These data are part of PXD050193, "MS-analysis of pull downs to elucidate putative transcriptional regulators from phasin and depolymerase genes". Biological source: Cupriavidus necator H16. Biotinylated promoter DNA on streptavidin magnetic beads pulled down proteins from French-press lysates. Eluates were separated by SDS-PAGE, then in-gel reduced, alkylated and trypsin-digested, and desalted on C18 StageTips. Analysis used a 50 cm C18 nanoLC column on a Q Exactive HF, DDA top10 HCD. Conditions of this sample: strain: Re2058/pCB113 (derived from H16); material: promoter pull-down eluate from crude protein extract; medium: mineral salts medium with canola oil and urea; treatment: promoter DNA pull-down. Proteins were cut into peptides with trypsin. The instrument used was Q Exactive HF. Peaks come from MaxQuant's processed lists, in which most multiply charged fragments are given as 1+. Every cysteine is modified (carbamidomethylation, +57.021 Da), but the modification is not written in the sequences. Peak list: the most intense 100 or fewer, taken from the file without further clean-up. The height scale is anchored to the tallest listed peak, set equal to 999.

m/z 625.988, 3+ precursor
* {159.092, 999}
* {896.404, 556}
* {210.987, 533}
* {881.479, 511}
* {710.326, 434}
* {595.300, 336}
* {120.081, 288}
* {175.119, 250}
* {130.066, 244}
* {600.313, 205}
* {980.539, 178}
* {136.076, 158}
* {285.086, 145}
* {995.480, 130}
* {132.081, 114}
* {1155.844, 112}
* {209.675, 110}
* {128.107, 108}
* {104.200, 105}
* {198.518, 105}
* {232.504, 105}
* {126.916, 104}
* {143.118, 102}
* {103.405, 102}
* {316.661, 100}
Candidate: TNLRDPIAVWDFWSR [probable, 90%]
PTMs: none
Explained intensity: 63%
Bond coverage: 6 of 14
Protein: Catalase (katE1, Q0K737)
Protein positions: 154-168
Stretches of unproven order: T1-D5, P6-A8, F12-S14
Peak labels: 175.119 [y1], 595.300 [y4], 710.326 [y5], 896.404 [y6], 995.480 [y7], 600.313 [b5], 881.479 [b8], 980.539 [b9], 120.081 [imm. F], 159.092 [imm. W]